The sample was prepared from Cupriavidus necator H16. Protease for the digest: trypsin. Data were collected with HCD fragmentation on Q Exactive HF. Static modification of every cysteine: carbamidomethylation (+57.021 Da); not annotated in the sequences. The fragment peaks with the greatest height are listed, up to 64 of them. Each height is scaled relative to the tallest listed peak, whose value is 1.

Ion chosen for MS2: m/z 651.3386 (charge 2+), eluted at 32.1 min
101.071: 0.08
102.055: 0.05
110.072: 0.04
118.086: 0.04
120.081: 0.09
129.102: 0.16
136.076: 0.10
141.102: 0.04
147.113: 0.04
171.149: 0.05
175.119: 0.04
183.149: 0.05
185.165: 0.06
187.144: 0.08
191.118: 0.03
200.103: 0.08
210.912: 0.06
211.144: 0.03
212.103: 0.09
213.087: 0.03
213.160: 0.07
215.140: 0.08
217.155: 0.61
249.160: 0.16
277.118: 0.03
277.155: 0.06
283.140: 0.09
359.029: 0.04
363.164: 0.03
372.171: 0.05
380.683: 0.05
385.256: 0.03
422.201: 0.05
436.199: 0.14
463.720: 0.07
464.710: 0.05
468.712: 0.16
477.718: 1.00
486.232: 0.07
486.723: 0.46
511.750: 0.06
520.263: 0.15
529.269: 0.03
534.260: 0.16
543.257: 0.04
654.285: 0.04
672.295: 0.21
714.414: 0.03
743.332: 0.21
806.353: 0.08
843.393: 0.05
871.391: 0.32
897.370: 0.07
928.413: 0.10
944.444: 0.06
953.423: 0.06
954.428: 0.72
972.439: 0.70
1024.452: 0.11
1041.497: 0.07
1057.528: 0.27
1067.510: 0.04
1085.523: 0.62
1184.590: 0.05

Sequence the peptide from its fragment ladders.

The 2+ precursor at m/z 651.3386 corresponds to a neutral mass of 1300.663 Da.

b series (read from the N-terminus; start 1.007, a proton):
b? 486.232: +485.225 = a gap (residues unknown)
b? 543.257: +57.025 = G
b? 672.295: +129.038 = E
b? 743.332: +71.037 = A
b? 871.391: +128.059 = Q
b? 972.439: +101.048 = T
b? 1085.523: +113.084 = L/I
b? 1184.590: +99.067 = V
Beyond the last b ion, up to the whole peptide (MH+, less water): 99.07 = V

Putting the steps together: {485.225}GEAQTLVV. This is not a full sequence. L is written for L/I.

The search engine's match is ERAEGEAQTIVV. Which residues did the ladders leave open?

ERAE accounts for the 485.225 gap (calc. 485.223).
Whole peptide: calculated 1300.662 Da, measured 1300.663.

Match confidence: 99%
Interpreted peaks: y1 = 118.086, y2 = 217.155, b4 = 486.232, b5 = 543.257, b6 = 672.295, b7 = 743.332, b7(2+) = 372.171, b8 = 871.391, b8(2+) = 436.199, b9 = 972.439, b9(2+) = 486.723, b10 = 1085.523, b11 = 1184.590, b6-H2O = 654.285, b7-H2O(2+) = 363.164, b9-H2O = 954.428, b9-H2O(2+) = 477.718, b10-H2O = 1067.510, b10-H2O(2+) = 534.260, a1 = 102.055, a8 = 843.393, a9 = 944.444, a10 = 1057.528, int. IV-CO = 185.165, int. TI-CO = 187.144, int. AQ = 200.103, int. IV = 213.160, int. TI = 215.140, imm Q = 101.071